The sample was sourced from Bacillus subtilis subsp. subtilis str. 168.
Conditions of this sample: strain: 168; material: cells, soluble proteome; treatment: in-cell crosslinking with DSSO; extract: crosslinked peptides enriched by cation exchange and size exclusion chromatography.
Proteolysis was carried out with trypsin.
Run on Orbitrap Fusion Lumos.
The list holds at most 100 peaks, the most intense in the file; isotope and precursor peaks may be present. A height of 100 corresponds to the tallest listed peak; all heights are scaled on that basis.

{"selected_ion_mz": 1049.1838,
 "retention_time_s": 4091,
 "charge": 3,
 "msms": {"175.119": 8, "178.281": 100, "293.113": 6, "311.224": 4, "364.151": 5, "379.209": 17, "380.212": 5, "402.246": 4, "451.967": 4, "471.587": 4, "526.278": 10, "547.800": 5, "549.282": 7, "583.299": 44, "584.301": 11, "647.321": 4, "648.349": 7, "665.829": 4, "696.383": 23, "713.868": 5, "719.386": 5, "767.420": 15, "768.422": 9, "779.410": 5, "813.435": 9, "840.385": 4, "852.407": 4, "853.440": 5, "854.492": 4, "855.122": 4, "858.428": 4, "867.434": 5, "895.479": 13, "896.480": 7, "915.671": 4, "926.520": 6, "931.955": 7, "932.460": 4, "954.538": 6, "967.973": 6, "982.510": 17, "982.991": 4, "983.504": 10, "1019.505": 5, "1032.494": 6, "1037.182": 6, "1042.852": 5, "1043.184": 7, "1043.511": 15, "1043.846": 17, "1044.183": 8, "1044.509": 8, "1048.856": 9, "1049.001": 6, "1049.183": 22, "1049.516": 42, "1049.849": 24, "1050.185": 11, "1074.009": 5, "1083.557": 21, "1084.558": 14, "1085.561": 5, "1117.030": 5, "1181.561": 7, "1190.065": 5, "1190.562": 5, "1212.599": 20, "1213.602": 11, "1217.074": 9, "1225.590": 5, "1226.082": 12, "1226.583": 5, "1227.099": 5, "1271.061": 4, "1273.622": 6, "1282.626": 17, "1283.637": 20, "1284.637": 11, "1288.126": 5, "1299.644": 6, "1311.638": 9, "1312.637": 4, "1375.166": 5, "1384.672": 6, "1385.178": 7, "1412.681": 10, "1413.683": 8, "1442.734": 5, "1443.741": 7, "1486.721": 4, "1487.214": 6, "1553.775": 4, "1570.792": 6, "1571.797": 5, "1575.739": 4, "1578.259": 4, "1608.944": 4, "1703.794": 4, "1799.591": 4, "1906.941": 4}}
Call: EALEKLELNDSSLQYEAETSQALGFGFR
Match probability: 99%
Modifications: none | Molecular formula: C138H213N35O49 | Theoretical neutral mass: 3144.5251 Da | Precursor mass error: +1.4 ppm | Intensity explained: 66% | Protein: Elongation factor 4 (lepA, P37949) | Residues: 322-349 | Organism: Bacillus subtilis | Measured neutral mass: 3144.530 Da | Order not shown by the fragments: E1-K5, L6-E7, N9-L13, G26-F27
Assigned peaks: 175.119 y1; 379.209 y3; 526.278 y4; 583.299 y5; 696.383 y6; 767.420 y7; 895.479 y8; 982.510 y9; 1083.557 y10; 1212.599 y11; 1283.637 y12; 1412.681 y13; 1575.739 y14; 1703.794 y15; 852.407 y15++; 1288.126 y23++; 813.435 b7; 926.520 b8; 1442.734 b13; 1570.792 b14; 867.434 b15++; 931.955 b16++; 1190.065 b21++; 1225.590 b22++; 1311.638 b12-H2O; 1553.775 b14-NH3; 858.428 b15-H2O++; 1074.009 b19-NH3++; 1117.030 b20-H2O++; 1181.561 b21-NH3++; 1217.074 b22-NH3++; 1273.622 b23-NH3++; 1375.166 b25-H2O++; 1043.511 p-NH3+++; 1049.183 p+++; 293.113 int. YE; 364.151 int. YEA; 380.212 y3 M+1; 584.301 y5 M+1; 768.422 y7 M+1; 896.480 y8 M+1; 932.460 b16++ M+1; 1043.846 p-NH3+++ M+1; 1044.183 p-NH3+++ M+2; 1044.509 p-NH3+++ M+3; 1049.516 p+++ M+1; 1049.849 p+++ M+2; 1050.185 p+++ M+3; 1084.558 y10 M+1; 1085.561 y10 M+2; 1190.562 b21++ M+1; 1213.602 y11 M+1; 1226.082 b22++ M+1; 1226.583 b22++ M+2; 1284.637 y12 M+1; 1312.637 b12-H2O M+1; 1413.683 y13 M+1; 1443.741 b13 M+1; 1571.797 b14 M+1